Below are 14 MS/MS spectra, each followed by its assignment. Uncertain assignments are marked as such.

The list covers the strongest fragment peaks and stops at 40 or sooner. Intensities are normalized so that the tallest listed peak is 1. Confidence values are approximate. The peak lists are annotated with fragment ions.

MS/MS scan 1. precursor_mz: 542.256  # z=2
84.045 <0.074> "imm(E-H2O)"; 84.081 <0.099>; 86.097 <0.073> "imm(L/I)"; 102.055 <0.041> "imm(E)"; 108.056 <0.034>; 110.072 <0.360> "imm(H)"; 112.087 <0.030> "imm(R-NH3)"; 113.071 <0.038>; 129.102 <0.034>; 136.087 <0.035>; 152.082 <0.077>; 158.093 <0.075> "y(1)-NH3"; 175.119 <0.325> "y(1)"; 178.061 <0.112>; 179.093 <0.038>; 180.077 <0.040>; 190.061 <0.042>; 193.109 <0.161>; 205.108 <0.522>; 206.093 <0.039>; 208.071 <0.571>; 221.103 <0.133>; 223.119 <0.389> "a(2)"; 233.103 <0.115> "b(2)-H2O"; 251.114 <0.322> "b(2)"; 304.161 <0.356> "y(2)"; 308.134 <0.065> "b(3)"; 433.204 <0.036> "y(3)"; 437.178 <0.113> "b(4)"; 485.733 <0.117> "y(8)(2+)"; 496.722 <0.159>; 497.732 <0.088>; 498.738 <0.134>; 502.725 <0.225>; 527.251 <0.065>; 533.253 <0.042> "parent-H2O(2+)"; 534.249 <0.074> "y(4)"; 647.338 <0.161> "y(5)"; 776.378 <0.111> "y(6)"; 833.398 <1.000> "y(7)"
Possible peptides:
  [Delta:H(2)C(2)]-SHGEITEER - fairly confident
Observed mass: 1082.497 Da
Residues the ladder does not order: none

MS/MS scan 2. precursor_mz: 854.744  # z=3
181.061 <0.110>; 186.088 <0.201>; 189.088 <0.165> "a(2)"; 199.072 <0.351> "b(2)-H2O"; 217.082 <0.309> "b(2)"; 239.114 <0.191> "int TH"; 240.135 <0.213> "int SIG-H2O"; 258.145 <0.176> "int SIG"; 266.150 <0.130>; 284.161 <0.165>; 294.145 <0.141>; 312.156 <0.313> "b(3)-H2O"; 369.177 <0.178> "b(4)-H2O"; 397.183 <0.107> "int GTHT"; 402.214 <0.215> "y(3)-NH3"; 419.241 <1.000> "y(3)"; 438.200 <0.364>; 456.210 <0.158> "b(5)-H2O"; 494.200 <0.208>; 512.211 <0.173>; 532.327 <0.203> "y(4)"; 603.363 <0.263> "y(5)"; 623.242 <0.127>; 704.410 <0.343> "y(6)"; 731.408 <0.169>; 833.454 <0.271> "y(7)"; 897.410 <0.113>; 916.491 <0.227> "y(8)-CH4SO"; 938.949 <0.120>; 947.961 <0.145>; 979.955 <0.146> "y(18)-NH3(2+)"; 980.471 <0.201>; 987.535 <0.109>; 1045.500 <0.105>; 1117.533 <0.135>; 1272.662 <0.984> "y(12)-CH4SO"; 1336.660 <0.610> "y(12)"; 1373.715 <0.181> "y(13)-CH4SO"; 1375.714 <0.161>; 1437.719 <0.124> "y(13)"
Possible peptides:
  ESIGSLQN[Deamidated]GTHTPSTAM[Oxidation]ETAIPFR - leaning
Observed mass: 2561.210 Da

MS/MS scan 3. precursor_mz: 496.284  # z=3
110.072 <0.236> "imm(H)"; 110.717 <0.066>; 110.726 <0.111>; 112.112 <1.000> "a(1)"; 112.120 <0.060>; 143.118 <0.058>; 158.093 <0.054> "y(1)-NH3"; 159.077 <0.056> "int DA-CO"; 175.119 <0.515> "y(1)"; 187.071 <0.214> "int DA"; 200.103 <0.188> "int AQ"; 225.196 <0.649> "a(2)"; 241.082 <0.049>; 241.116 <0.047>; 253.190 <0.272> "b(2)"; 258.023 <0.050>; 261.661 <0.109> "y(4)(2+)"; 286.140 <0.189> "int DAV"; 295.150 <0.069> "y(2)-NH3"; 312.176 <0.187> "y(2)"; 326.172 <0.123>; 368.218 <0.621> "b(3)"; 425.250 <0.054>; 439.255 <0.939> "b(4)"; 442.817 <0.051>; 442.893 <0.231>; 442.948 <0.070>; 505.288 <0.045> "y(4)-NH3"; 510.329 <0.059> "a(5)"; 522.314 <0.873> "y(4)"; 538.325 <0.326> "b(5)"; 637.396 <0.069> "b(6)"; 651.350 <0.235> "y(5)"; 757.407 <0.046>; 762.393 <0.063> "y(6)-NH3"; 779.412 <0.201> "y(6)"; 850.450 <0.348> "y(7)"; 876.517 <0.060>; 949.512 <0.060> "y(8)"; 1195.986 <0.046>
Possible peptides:
  [Delta:H(2)C(2)]-ILDAVVAQEPLHR - fairly confident
Observed mass: 1485.830 Da
Residues the ladder does not order: I1-L2, P10-L11

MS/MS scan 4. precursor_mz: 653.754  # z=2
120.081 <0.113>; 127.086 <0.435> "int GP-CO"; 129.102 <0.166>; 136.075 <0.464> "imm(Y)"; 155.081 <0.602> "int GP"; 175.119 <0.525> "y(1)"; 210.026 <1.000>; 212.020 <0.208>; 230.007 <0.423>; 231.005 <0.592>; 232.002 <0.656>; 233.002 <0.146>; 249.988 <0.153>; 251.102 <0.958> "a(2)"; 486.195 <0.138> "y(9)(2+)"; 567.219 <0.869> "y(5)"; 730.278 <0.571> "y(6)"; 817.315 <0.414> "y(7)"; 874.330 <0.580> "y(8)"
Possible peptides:
  DYGPGSYGGM[Dioxidation]DR - fairly confident
Formula: C53H75N15O22S
Observed mass: 1305.493 Da
Residues the ladder does not order: D1-G3, G8-D11

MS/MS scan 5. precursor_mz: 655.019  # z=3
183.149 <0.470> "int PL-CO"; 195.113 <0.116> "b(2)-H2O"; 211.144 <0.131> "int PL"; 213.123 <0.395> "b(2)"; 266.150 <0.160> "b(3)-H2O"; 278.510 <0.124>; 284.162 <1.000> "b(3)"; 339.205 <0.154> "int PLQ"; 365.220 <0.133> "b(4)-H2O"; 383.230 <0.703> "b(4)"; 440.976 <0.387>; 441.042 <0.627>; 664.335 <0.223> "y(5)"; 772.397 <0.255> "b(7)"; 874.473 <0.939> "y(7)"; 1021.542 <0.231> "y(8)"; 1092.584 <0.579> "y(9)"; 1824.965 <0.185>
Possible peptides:
  [Acetyl]-LGAVFNQVAFPLQYTPR - fairly confident
Formula: C93H139N23O24
Observed mass: 1962.035 Da
Residues the ladder does not order: L1-G2, F5-Q7, P11-L12, Q13-R17

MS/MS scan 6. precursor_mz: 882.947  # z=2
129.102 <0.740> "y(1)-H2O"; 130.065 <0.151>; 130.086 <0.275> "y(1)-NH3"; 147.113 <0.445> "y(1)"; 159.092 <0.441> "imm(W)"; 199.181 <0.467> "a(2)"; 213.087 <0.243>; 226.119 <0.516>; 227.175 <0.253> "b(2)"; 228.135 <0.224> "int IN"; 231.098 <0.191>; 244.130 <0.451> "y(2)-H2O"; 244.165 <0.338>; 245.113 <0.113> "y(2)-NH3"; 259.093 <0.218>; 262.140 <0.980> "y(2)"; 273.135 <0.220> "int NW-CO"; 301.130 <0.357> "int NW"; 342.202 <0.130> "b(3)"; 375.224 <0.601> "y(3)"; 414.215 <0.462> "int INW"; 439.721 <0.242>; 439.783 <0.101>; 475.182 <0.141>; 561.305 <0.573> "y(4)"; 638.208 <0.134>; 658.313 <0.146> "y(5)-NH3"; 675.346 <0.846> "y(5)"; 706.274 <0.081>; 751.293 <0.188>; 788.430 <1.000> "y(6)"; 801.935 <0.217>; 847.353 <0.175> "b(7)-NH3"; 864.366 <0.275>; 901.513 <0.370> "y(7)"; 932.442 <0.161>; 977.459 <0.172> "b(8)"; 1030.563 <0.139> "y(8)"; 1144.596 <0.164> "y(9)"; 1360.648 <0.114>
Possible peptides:
  ILDKC[Trioxidation]NEIINWLDK - fairly confident
Formula: C77H125N19O26S
Observed mass: 1763.879 Da
Residues the ladder does not order: K4-C5

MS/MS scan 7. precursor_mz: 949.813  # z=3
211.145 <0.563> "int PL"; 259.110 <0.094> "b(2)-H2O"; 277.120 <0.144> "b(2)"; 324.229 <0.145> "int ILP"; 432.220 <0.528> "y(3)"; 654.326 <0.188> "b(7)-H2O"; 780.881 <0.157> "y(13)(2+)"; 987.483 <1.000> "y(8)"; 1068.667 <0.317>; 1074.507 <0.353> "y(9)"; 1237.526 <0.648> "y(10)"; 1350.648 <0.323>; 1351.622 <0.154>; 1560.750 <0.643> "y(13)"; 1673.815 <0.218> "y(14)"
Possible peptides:
  EFGAGPLFNQILPLLM[Dioxidation]SPTLEDQER - tentative
Observed mass: 2846.417 Da

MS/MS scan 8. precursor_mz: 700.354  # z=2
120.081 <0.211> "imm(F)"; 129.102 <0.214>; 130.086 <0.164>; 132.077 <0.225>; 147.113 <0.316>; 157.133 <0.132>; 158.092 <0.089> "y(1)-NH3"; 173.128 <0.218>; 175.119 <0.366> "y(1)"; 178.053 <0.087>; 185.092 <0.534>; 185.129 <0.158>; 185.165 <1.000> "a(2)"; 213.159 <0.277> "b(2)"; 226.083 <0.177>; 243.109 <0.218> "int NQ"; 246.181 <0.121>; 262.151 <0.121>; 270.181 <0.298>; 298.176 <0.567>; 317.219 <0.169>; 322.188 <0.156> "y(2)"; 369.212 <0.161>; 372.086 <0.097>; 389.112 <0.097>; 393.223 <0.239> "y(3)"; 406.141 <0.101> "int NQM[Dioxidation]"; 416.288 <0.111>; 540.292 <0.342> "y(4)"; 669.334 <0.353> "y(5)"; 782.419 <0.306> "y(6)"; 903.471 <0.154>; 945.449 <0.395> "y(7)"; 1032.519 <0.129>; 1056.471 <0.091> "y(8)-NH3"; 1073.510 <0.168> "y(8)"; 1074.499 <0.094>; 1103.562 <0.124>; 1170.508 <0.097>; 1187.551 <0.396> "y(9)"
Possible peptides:
  VINQM[Dioxidation]LEFAFR - fairly confident
Formula: C63H98N16O18S
Observed mass: 1398.693 Da
Residues the ladder does not order: V1-I2

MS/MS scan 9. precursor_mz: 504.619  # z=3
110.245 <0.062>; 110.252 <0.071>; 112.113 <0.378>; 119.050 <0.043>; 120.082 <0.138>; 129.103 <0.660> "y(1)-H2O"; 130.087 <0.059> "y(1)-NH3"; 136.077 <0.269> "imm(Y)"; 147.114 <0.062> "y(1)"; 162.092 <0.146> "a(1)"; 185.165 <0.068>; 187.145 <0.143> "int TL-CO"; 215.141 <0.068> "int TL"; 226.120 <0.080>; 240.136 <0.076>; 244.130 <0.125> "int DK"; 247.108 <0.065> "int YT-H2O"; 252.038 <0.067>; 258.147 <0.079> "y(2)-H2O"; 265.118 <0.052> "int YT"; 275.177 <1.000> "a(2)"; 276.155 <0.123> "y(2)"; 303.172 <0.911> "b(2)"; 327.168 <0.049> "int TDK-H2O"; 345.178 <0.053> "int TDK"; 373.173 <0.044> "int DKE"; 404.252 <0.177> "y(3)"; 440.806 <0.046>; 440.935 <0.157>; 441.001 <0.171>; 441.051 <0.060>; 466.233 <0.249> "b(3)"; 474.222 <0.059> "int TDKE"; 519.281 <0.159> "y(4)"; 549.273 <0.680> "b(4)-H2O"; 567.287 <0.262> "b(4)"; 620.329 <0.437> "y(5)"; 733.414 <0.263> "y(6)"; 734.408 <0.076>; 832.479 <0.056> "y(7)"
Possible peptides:
  [Delta:H(2)C(2)]-YLYTLVITDKEK - fairly confident
Observed mass: 1510.835 Da
Residues the ladder does not order: Y1-L2

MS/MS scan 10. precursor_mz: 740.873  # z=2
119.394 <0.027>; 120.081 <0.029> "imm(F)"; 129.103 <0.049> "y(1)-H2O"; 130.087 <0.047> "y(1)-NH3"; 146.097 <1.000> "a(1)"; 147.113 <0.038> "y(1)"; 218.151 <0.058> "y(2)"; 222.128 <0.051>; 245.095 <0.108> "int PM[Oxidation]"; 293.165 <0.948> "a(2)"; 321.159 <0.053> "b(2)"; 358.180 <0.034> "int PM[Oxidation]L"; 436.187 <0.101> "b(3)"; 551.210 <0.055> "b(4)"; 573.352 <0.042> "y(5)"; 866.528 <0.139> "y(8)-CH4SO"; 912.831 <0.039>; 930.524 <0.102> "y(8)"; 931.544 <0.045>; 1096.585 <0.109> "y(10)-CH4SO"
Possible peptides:
  [Delta:H(2)C(2)]-FFDDPM[Oxidation]LLELAK - fairly confident
Observed mass: 1479.731 Da
Residues the ladder does not order: F1-F2, P5-L7, L8-L10

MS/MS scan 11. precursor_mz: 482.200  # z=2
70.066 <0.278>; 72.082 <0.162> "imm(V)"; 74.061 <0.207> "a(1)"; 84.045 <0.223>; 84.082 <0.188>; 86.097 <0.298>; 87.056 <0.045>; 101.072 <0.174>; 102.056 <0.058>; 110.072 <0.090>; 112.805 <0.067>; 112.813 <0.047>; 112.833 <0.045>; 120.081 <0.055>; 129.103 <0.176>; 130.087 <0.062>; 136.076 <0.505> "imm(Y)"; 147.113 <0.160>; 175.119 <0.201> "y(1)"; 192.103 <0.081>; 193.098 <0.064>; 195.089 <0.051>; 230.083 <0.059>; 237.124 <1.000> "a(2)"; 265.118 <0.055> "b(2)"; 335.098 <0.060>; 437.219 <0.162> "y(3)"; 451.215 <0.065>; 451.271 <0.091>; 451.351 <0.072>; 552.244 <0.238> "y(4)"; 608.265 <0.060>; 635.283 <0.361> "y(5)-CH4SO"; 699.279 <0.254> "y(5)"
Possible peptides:
  TYM[Oxidation]DVM[Dioxidation]R - fairly confident
Formula: C38H62N10O15S2
Observed mass: 962.385 Da
Residues the ladder does not order: T1-Y2, V5-M6

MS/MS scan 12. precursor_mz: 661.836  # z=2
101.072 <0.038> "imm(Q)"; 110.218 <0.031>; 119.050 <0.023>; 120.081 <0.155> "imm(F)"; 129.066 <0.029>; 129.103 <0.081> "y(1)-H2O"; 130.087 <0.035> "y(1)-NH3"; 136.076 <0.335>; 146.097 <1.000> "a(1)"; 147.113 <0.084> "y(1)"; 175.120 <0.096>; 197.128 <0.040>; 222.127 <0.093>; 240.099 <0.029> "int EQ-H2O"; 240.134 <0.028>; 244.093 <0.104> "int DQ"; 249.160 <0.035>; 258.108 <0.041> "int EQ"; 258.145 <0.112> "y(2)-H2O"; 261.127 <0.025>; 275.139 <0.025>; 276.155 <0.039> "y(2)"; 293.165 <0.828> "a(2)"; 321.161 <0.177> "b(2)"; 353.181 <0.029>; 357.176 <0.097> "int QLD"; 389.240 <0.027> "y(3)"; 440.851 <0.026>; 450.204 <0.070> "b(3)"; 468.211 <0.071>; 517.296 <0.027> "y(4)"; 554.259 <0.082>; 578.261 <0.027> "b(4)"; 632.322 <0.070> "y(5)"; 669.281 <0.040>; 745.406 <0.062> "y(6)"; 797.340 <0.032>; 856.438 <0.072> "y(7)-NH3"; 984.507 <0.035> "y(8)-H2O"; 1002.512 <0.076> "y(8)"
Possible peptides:
  [Delta:H(2)C(2)]-FFEQLDQIEK - fairly confident
Observed mass: 1321.657 Da
Residues the ladder does not order: F1-F2

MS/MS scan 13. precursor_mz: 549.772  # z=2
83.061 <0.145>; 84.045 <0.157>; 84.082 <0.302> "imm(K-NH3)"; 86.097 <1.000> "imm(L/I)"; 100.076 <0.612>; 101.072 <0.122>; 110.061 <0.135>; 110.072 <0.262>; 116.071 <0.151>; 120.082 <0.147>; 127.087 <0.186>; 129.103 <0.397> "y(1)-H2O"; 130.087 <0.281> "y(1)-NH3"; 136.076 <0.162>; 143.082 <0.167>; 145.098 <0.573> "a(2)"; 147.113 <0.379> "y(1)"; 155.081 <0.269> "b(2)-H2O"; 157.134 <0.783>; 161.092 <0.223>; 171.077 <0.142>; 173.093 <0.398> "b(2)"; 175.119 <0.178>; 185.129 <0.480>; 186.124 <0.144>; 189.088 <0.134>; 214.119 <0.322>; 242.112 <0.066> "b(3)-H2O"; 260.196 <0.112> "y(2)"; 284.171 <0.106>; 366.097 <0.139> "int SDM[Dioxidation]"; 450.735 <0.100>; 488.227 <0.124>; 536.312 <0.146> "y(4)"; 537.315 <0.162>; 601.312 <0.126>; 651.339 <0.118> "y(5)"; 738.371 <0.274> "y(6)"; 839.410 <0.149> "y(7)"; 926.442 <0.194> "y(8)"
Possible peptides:
  ATSTSDM[Dioxidation]LLK - fairly confident
Formula: C44H79N11O19S
Observed mass: 1097.529 Da
Residues the ladder does not order: A1-T2, M7-L8

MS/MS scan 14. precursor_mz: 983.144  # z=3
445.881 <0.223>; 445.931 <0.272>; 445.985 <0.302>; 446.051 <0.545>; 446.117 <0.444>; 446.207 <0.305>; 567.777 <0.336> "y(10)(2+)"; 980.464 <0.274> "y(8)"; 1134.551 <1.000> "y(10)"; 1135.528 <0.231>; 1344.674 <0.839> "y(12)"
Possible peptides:
  ASTATAEETDIDAVEVPLPGN[Deamidated]DVLEFSR - tentative
Observed mass: 2946.410 Da

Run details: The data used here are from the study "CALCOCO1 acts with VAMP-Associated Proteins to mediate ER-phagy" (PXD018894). The sample analysed here came from Homo sapiens. Sample details: strain: Flp-In T-REx HEK293; material: cell lysate; genotype: stable expression of EGFP-CALCOCO1; treatment: bait: EGFP-CALCOCO1; extract: GFP immunoprecipitate. Enzymatic digestion was performed using trypsin. The fragmentation method was HCD, and the measurements were made on Q Exactive.